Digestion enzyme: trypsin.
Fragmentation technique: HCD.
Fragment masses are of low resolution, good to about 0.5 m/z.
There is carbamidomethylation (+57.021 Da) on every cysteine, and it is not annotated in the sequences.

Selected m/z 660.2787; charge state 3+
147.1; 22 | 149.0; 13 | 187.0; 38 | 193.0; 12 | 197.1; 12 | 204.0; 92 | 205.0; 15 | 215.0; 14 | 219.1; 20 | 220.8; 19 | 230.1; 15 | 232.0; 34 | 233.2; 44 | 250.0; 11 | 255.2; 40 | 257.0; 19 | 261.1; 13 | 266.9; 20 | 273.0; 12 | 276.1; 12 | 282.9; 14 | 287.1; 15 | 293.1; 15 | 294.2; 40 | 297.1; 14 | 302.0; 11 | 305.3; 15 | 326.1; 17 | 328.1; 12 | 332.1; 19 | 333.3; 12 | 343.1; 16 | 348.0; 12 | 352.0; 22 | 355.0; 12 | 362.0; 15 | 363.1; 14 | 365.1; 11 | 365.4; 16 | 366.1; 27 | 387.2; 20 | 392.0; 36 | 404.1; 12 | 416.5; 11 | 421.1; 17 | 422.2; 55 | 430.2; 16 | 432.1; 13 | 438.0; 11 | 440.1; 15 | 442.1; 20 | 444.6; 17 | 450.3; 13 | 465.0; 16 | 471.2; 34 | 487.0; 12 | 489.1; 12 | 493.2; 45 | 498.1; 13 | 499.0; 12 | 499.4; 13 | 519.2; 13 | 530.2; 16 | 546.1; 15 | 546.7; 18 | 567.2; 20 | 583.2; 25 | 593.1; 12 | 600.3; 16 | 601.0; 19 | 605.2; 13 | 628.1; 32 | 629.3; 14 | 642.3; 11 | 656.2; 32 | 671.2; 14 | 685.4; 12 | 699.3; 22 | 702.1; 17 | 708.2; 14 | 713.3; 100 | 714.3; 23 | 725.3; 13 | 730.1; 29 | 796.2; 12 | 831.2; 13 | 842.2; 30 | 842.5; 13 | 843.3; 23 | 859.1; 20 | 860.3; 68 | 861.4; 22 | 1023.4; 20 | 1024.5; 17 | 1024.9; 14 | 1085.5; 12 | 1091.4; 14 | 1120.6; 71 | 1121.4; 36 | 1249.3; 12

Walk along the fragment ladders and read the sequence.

The precursor is at m/z 660.2787, its charge is 3+, and its neutral mass is 1977.814 Da.

With water plus a proton (19.018) as the starting point, the y ladder from the C-terminus reads:
y1 147.1: +128.1 = K/Q
y2 294.2: +147.1 = F
y3 365.1: +70.9 = A
y4 422.2: +57.1 = G
y5 493.2: +71.0 = A
y6 656.2: +163.0 = Y
y7 713.3: +57.1 = G
y8 860.3: +147.0 = F
y9 1023.4: +163.1 = Y
y10 1120.6: +97.2 = P
What is left from the last y ion to MH+: 858.2 = residues not identified by this step

Series: b; read from: N-terminus; start: a proton (1.007):
b2 232.0: +231.0 = maybe A + C(+57.02); order not shown
b3 392.0: +160.0 = C(+57.02)
b5 593.1: +201.1 = maybe N + S; order not shown
b6 730.1: +137.0 = H

Joining the ladders at b 730.1 and y 1120.6: 129.1 = E

From these steps alone: <231.0>C<201.1>HEPYFGYAGAF(K/Q).

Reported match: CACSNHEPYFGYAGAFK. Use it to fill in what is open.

231.0: C(cam)A, 231.068 by calculation
201.1: SN, 201.075 by calculation
Whole peptide: calculated 1977.814 Da, measured 1977.814.

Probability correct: 99%
Peaks accounted for:
ion	m/z
y7	713.3
a2	204.0
y10	1120.6
y8	860.3
y4	422.2
y5	493.2
y2	294.2
b3	392.0
y10 13C	1121.4
b2	232.0
y6	656.2
b7-NH3	842.2
b6	730.1
y7 13C	714.3
y1	147.1
y8 13C	861.4
y9	1023.4
b7++	430.2
a7	831.2
y4-H2O	404.1
y2-H2O	276.1
b5	593.1
y3	365.1